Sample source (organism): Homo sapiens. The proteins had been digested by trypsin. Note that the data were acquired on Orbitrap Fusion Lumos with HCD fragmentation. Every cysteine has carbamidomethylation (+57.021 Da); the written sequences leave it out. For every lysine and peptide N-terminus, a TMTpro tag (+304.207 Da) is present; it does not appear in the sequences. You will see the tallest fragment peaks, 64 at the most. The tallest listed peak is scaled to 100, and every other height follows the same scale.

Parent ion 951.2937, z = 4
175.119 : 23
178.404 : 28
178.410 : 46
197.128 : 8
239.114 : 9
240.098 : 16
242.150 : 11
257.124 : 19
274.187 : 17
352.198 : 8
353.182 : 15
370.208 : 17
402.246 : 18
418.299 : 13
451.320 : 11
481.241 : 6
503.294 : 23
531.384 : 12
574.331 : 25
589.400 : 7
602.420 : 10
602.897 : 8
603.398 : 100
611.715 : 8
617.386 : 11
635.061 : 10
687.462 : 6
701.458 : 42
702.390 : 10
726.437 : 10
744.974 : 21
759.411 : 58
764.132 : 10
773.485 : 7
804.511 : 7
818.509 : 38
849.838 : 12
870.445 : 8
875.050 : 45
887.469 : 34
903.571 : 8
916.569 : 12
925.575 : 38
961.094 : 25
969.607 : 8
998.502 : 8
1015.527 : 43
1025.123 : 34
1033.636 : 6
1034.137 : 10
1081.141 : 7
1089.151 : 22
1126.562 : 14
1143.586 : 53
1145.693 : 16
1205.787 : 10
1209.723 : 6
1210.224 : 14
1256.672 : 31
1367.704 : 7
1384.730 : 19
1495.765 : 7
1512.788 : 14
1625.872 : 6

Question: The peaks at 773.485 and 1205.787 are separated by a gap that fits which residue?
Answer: The spacing of 432.302 matches lysine (K) with a TMTpro tag, whose residue mass is 432.302.

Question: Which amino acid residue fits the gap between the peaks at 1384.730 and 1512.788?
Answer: Gap: 128.058 | Match: glutamine (Q) | Residue mass: 128.059

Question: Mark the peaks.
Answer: [(175.12, "y(1)"), (274.19, "y(2)"), (402.25, "y(3)"), (503.29, "y(4)"), (574.33, "y(5)"), (702.39, "y(6)"), (759.41, "y(7)"), (887.47, "y(8)"), (1015.53, "y(9)"), (1143.59, "y(10)"), (1256.67, "y(11)"), (1384.73, "y(12)"), (1512.79, "y(13)"), (1625.87, "y(14)"), (418.30, "b(1)"), (531.38, "b(2)"), (602.42, "b(3)"), (773.49, "b(5)"), (1205.79, "b(6)"), (603.40, "b(6)^2+"), (701.46, "b(8)^2+"), (744.97, "b(9)^2+"), (818.51, "b(10)^2+"), (875.05, "b(11)^2+"), (925.58, "b(12)^2+"), (961.09, "b(13)^2+"), (1025.12, "b(14)^2+"), (1089.15, "b(15)^2+"), (1145.69, "b(16)^2+"), (1209.72, "b(17)^2+"), (870.45, "y(8)-NH3"), (998.50, "y(9)-NH3"), (1126.56, "y(10)-NH3"), (1367.70, "y(12)-NH3"), (1495.77, "y(13)-NH3"), (916.57, "b(12)-H2O^2+"), (197.13, "int(PV)"), (242.15, "int(QL)"), (257.12, "int(QQ)"), (370.21, "int(QQL)"), (1210.22, "b(17)^2+ 13C")]

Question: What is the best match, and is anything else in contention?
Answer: LIAGNKPVSFLTAQQLQQLQQQGQATQVR
Estimated probability: 0.99

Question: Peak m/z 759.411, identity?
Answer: The ion observed at m/z 759.411 is y(7). It represents the last 7 residues (GQATQVR), charge 1+.

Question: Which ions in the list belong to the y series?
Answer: y1, y2, y3, y4, y5, y6, y7, y8, y9, y10, y11, y12, y13 and y14.